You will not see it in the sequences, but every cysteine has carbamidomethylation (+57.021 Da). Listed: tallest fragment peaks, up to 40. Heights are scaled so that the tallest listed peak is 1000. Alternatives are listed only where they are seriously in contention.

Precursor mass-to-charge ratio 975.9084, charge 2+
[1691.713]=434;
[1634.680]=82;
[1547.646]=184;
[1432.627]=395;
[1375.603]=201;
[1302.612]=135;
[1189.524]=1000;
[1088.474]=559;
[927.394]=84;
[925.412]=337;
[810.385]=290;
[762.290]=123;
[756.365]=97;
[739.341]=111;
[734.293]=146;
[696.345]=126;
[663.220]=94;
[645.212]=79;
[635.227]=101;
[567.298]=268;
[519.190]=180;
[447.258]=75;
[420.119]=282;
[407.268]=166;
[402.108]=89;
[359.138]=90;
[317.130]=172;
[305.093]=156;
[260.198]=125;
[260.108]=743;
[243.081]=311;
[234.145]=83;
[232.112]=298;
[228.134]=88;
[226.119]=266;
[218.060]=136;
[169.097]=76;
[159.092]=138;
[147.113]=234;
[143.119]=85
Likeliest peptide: VCGSDGWTYDNECFLK
Confidence: 0.99
Alternatives: none
Mods: only the fixed ones
Elemental formula: C84H119N21O29S2
Monoisotopic mass: 1949.7924 Da
Intensity explained: 79%
Measured neutral mass: 1949.802 Da
Peak labels: 147.11 -> y1+; 260.20 -> y2+; 407.27 -> y3+; 567.30 -> y4+; 696.35 -> y5+; 810.39 -> y6+; 925.41 -> y7+; 1088.47 -> y8+; 1189.52 -> y9+; 1375.60 -> y10+; 1432.63 -> y11+; 1547.65 -> y12+; 1634.68 -> y13+; 1691.71 -> y14+; 260.11 -> b2+; 317.13 -> b3+; 519.19 -> b5+; 762.29 -> b7+; 232.11 -> a2+; 734.29 -> a7+; 218.06 -> internal-CG; 305.09 -> internal-CGS; 359.14 -> internal-DGW; 420.12 -> internal-CGSD; 159.09 -> imm(W)

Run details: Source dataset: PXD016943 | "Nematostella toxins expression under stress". Sample origin: Nematostella vectensis. Conditions of this sample: material: whole polyps (3 females pooled); strain: North Carolina population; treatment: control (20 °C, normal conditions). Cleavage enzyme: trypsin. Spectra were recorded on Q Exactive using HCD fragmentation.